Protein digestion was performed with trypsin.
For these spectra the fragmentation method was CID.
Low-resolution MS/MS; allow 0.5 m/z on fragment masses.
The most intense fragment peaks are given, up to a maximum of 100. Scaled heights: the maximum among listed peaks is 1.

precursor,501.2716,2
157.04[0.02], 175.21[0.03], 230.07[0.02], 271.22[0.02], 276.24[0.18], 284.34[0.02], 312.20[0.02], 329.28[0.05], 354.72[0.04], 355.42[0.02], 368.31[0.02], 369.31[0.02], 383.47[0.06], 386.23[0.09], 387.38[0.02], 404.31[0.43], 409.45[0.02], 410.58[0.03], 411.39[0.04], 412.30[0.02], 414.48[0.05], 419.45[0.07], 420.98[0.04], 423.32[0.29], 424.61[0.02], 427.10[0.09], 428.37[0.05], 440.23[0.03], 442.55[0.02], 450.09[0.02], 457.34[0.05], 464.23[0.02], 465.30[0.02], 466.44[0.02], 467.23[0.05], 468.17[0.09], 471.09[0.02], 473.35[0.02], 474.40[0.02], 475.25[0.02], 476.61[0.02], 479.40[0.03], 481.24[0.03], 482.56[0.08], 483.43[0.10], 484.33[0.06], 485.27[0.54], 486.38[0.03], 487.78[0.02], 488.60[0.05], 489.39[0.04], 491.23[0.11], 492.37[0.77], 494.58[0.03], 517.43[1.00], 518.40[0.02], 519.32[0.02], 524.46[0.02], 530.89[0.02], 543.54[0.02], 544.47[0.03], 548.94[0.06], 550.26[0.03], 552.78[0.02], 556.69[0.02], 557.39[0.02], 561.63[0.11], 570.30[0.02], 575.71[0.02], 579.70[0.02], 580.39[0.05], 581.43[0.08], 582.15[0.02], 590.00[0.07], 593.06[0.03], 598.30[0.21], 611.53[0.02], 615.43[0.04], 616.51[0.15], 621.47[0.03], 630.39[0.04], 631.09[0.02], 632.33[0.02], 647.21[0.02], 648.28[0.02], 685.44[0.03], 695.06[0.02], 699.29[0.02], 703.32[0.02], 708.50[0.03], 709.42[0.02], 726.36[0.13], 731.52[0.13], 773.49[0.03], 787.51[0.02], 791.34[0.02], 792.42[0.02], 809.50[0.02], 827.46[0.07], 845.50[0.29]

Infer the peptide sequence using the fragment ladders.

Precursor (2+) at m/z 501.2716: neutral mass 1000.529 Da.

y series, read from the C-terminus, starting from water plus a proton (19.018):
y1 175.21: +156.19 = R
y2 276.24: +101.03 = T
y3 404.31: +128.07 = K/Q
y4 517.43: +113.12 = L/I
y5 616.51: +99.08 = V
y6 731.52: +115.01 = D
y7 845.50: +113.98 = N
From the last y ion up to MH+: 156.04 = a gap that could be R, or G + V

In the b series, reading runs from the N-terminus and begins at a proton (1.007):
b ion 271.22: +270.21 = a gap that could be N + R
b ion 386.23: +115.01 = D
b ion 485.27: +99.04 = V
b ion 598.30: +113.03 = L/I
b ion 726.36: +128.06 = K/Q
Step from the final b ion to the whole peptide (MH+ - H2O): 257.17 = a gap that could be A + W, or E + K/Q, or R + T

These singly charged ions give only part of the sequence: (156.04 Da)NDVL(K/Q)TR. Each L may be isoleucine.

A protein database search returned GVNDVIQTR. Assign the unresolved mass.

156.04 Da is GV, whose residues add up to 156.090.
Its calculated mass is 1000.530 Da, and the precursor gives 1000.529.

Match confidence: 0.99
Fragment assignments:
m/z 175.21: y1
m/z 271.22: b3
m/z 276.24: y2
m/z 386.23: b4
m/z 387.38: b4 iso1
m/z 404.31: y3
m/z 423.32: y7^2+
m/z 457.34: a5
m/z 467.23: b5-H2O
m/z 468.17: b5-NH3
m/z 485.27: b5
m/z 486.38: b5 iso1
m/z 492.37: prec-H2O^2+
m/z 517.43: y4
m/z 518.40: y4 iso1
m/z 580.39: b6-H2O
m/z 581.43: b6-NH3
m/z 598.30: b6
m/z 616.51: y5
m/z 708.50: b7-H2O
m/z 726.36: b7
m/z 731.52: y6
m/z 845.50: y7